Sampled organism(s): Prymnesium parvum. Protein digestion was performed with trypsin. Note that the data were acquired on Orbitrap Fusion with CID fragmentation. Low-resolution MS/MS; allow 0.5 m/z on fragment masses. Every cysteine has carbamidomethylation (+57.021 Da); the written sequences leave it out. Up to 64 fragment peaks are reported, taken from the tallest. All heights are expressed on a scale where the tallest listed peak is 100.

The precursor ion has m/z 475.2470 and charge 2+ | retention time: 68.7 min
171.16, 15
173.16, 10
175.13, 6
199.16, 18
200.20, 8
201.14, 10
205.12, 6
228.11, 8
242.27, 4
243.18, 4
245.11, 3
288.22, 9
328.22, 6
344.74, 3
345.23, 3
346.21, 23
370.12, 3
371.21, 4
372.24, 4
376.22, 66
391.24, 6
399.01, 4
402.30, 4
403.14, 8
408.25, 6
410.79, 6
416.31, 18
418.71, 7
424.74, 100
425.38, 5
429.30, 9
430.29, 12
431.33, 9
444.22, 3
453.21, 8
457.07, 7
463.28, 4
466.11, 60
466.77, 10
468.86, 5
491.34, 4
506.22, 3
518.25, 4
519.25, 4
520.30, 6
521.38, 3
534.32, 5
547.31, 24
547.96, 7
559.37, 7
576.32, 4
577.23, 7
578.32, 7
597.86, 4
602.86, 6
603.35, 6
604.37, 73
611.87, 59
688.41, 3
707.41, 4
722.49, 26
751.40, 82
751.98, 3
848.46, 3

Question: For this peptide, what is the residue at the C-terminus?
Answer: That is arginine (R).

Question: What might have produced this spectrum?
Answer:
  TPFGMQLR, probability 0.99

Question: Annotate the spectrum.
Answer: y_7++ (424.74); y_6 (751.40); y_5 (604.37); y_6++ (376.22); precursor-H2O++ (466.11); y_4 (547.31); b_3 (346.21); y_3 (416.31); b_2 (199.16); a_2 (171.16); y_2 (288.22); b_4 (403.14); y_1 (175.13); b_3-H2O (328.22); b_5 (534.32); a_5 (506.22); y_7 (848.46)

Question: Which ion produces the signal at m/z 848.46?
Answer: mz=848.46; ion=y_7; description=the last 7 residues (PFGMQLR), charge 1+